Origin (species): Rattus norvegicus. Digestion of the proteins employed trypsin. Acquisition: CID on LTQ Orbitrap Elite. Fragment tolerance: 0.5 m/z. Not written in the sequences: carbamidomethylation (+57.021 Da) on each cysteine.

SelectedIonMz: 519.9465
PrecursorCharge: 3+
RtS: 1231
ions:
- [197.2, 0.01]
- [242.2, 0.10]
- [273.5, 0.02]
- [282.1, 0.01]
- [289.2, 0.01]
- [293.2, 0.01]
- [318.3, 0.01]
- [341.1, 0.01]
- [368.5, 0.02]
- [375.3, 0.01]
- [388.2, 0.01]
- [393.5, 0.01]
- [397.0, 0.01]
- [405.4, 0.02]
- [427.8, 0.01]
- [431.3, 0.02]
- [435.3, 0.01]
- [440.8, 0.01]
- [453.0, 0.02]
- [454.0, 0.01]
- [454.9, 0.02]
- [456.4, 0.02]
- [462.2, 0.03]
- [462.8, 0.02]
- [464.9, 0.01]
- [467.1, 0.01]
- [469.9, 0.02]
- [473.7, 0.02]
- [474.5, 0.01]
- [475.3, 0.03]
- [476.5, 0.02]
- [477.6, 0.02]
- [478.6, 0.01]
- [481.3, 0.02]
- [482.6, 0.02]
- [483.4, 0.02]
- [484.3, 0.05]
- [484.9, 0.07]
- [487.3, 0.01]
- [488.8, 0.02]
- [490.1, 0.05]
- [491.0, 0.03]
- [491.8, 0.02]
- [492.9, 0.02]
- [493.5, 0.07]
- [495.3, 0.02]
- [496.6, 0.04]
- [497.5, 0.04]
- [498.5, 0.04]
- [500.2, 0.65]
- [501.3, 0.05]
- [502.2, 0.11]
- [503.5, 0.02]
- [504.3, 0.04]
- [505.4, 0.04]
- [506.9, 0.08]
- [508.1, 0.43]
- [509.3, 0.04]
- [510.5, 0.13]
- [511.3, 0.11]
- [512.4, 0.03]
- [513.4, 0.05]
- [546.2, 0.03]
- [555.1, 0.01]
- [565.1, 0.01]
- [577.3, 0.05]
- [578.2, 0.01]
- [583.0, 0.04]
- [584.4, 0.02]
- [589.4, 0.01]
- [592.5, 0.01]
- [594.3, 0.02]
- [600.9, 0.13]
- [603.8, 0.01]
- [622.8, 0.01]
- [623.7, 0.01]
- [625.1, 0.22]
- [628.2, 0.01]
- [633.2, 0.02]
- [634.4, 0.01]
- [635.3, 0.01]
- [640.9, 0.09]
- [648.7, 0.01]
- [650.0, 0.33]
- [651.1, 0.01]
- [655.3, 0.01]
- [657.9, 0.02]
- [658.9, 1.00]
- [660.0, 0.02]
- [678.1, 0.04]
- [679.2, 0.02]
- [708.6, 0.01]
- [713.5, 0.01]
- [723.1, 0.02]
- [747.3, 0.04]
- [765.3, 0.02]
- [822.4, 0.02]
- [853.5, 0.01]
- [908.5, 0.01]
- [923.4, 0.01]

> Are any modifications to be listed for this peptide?
No.

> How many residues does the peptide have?
15 residues long.

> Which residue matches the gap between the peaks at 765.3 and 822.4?
The distance between the peaks is 57.1, which fits the residue mass of glycine (G), 57.0.

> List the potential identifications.
- LKPPAQTGSTSDSLR (0.99)

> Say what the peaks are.
* 242.2 = b2
* 462.2 = y9(2+)
* 490.1 = y4
* 577.3 = y5
* 578.2 = y5 M+1
* 650.0 = y13-H2O(2+)
* 658.9 = y13(2+)
* 765.3 = y7
* 822.4 = y8

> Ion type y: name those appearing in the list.
y4, y5, y7, y8, y9 and y13.

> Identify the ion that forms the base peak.
The peak at m/z 658.9 belongs to y13(2+), i.e. the last 13 residues (PPAQTGSTSDSLR), charge 2+.

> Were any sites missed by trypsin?
The peptide contains none.

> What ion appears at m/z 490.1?
The ion y4 accounts for m/z 490.1: the last 4 residues (DSLR), charge 1+.